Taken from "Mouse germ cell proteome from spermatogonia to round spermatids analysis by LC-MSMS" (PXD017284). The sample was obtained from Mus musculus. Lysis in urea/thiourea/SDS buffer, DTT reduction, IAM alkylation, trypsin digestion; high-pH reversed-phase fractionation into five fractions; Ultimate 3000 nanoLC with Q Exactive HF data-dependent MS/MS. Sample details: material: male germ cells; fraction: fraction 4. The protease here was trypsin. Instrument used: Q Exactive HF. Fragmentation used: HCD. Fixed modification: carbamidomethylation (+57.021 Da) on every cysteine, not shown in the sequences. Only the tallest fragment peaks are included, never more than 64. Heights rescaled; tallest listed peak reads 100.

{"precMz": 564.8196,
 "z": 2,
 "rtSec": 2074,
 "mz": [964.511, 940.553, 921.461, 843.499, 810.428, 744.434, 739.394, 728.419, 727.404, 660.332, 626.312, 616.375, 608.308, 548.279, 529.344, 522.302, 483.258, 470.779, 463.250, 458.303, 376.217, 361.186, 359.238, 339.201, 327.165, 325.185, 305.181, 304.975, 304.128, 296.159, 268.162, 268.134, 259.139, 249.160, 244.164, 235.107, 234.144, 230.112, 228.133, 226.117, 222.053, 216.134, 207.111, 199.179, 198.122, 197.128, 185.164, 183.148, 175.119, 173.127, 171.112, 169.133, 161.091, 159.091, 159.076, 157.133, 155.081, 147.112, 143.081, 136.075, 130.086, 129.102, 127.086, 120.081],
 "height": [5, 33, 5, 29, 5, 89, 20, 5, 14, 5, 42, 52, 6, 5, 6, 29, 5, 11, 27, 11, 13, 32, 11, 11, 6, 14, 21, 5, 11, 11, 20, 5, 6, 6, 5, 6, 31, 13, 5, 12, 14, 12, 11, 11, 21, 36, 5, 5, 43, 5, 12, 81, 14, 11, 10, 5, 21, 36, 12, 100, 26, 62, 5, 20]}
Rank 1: STPVQSAVLAR [0.99]
Monoisotopic mass: 1127.6299 Da; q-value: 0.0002; From protein: Zinc finger, MYM-type 6 (Zmym6, Q8BS54); Position in protein: 298-308; Observed mass: 1127.625 Da; Residues whose order the peaks leave open: S1-T2, L9-A10
Fragment assignments: {"y1": 175.119, "y3": 359.238, "y4": 458.303, "y5": 529.344, "y6": 616.375, "y7": 744.434, "y8": 843.499, "y9": 940.553, "y9++": 470.779, "y7-NH3": 727.404, "a2": 161.091, "internal PVQ": 325.185}